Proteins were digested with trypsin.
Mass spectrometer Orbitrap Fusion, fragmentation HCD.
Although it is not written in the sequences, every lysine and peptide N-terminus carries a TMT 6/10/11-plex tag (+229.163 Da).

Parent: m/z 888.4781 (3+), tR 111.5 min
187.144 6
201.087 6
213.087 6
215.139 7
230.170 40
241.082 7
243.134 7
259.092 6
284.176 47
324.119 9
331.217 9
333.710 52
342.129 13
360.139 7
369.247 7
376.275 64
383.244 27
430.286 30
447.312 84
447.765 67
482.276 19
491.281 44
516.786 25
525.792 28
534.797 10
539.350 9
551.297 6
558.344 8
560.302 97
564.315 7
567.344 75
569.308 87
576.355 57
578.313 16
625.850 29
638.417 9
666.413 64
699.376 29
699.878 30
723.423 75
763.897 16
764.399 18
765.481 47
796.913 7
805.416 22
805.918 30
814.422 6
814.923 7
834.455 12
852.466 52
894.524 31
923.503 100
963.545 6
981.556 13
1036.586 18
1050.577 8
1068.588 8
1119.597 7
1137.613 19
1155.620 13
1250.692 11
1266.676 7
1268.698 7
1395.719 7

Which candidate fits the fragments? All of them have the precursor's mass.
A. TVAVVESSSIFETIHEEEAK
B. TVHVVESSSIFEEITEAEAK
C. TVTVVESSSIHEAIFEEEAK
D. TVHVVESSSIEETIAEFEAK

Answer: D (TVHVVESSSIEETIAEFEAK). In terms of matched b and y ions, the counts are 6 for A, 23 for B, 7 for C and 29 for D.

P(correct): 99%
Identified fragments: y1 = 376.275 | y2 = 447.312 | y3 = 576.355 | y4 = 723.423 | y5 = 852.466 | y6 = 923.503 | y7 = 1036.586 | y9 = 1266.676 | y10 = 1395.719 | b1 = 331.217 | b2 = 430.286 | b3 = 567.344 | b3 2+ = 284.176 | b4 = 666.413 | b4 2+ = 333.710 | b5 = 765.481 | b5 2+ = 383.244 | b6 = 894.524 | b6 2+ = 447.765 | b7 = 981.556 | b7 2+ = 491.281 | b8 = 1068.588 | b8 2+ = 534.797 | b9 = 1155.620 | b9 2+ = 578.313 | b10 = 1268.698 | b11 2+ = 699.376 | b12 2+ = 763.897 | b13 2+ = 814.422 | y3-H2O = 558.344 | y5-H2O = 834.455 | b7-H2O = 963.545 | b7-H2O 2+ = 482.276 | b8-H2O = 1050.577 | b8-H2O 2+ = 525.792 | b9-H2O 2+ = 569.308 | b10-H2O = 1250.692 | b10-H2O 2+ = 625.850 | b13-H2O 2+ = 805.416 | a3 = 539.350 | a4 = 638.417 | int. TI-CO = 187.144 | int. AE = 201.087 | int. TI = 215.139 | int. EE-H2O = 241.082 | int. IE = 243.134 | int. EE = 259.092 | int. EET-H2O = 342.129 | int. EET = 360.139 | intact tag = 230.170 | b11 2+ isotope = 699.878 | b12 2+ isotope = 764.399 | b13-H2O 2+ isotope = 805.918 | b13 2+ isotope = 814.923